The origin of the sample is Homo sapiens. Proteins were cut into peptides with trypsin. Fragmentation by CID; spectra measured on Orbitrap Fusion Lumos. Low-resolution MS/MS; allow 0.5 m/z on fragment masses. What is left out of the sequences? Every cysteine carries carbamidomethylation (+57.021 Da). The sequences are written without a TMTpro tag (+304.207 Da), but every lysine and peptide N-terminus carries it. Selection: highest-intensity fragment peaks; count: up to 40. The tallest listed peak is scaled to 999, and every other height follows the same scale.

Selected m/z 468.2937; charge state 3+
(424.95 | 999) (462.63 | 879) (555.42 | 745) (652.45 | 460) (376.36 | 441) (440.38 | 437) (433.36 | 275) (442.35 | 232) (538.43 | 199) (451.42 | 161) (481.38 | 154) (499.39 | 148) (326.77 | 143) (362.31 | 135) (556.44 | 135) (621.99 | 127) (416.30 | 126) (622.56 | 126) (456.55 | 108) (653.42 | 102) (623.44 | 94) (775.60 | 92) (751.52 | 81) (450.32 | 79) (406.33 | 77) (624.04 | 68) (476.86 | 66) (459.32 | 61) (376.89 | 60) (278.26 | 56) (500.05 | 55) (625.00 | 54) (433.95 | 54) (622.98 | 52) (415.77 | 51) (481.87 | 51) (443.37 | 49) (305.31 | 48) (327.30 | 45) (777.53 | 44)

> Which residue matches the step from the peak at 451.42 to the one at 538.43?
A residue mass of 87.03, that of serine (S), matches the observed gap of 87.01.

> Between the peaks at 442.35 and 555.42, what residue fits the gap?
The step is 113.07; leucine or isoleucine (L/I) has residue mass 113.08 and matches it.

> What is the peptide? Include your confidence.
{"HLPVNSK": "high, 99%"}

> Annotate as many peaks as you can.
y5++ at 424.95, prec-H2O+++ at 462.63, b2 at 555.42, y3 or b3 at 652.45, y4++ or b4++ at 376.36, b5++ or y1-H2O at 433.36, b1 at 442.35, y2 at 538.43, y1 at 451.42, y6++ at 481.38, b3++ or y3++ at 326.77, b2 isotope at 556.44, y4 or b4 at 751.52, b6++ at 476.86, b2++ at 278.26, y5-H2O++ at 415.77, b1 isotope at 443.37

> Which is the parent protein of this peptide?
CCAAT/enhancer-binding protein zeta (CEBPZ, Q03701), residues 791 to 797.